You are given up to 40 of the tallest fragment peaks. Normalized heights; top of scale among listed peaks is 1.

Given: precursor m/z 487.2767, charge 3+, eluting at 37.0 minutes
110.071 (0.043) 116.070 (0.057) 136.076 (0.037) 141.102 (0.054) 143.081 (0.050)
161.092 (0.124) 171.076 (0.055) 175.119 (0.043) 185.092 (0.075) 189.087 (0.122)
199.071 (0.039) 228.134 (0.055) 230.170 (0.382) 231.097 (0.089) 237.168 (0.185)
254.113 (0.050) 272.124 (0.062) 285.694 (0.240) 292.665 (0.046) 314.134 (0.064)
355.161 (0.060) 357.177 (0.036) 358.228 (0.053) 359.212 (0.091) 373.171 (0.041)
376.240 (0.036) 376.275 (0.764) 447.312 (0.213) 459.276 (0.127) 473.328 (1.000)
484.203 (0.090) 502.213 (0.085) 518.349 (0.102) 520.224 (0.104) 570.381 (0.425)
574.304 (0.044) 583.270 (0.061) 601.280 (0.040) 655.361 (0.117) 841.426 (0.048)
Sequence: [+229.1629]-EQPAADTAAK[+229.1629] (99%)
Mods: a TMT 6/10/11-plex tag on the N-terminus and a TMT 6/10/11-plex tag on K10
Chemical formula: C57[13C]8H108N14[15N]2O21
Theoretical neutral mass: 1458.8084 Da
Intensity explained: 35%
Backbone bonds with an ion: 6 of 9
Protein's organism: Drosophila melanogaster
Fragment ions:
110.071 (0.043) [?] 116.070 (0.057) [?] 136.076 (0.037) [?] 141.102 (0.054) [?] 143.081 (0.050) [?]
161.092 (0.124) [?] 171.076 (0.055) [?] 175.119 (0.043) [?] 185.092 (0.075) [?] 189.087 (0.122) [?]
199.071 (0.039) [?] 228.134 (0.055) [?] 230.170 (0.382) [whole tag] 231.097 (0.089) [?] 237.168 (0.185) [?]
254.113 (0.050) [?] 272.124 (0.062) [?] 285.694 (0.240) [?] 292.665 (0.046) [?] 314.134 (0.064) [?]
355.161 (0.060) [int(PAAD)] 357.177 (0.036) [?] 358.228 (0.053) [?] 359.212 (0.091) [b1] 373.171 (0.041) [?]
376.240 (0.036) [?] 376.275 (0.764) [y1] 447.312 (0.213) [y2] 459.276 (0.127) [a2] 473.328 (1.000) [?]
484.203 (0.090) [?] 502.213 (0.085) [?] 518.349 (0.102) [y3] 520.224 (0.104) [?] 570.381 (0.425) [?]
574.304 (0.044) [?] 583.270 (0.061) [?] 601.280 (0.040) [?] 655.361 (0.117) [b4] 841.426 (0.048) [b6]

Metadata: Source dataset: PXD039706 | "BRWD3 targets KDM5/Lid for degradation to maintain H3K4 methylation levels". The analysed material came from Drosophila melanogaster. Recorded for this sample: material: embryos; time: 18-24 h after egg laying; extract: anti-HA immunoprecipitation; mixed conditions: BRWD3-HA IP and Oregon-R control IP, 3 replicates each. Protein cleavage by trypsin. The instrument was Orbitrap Fusion, and the fragmentation method was HCD.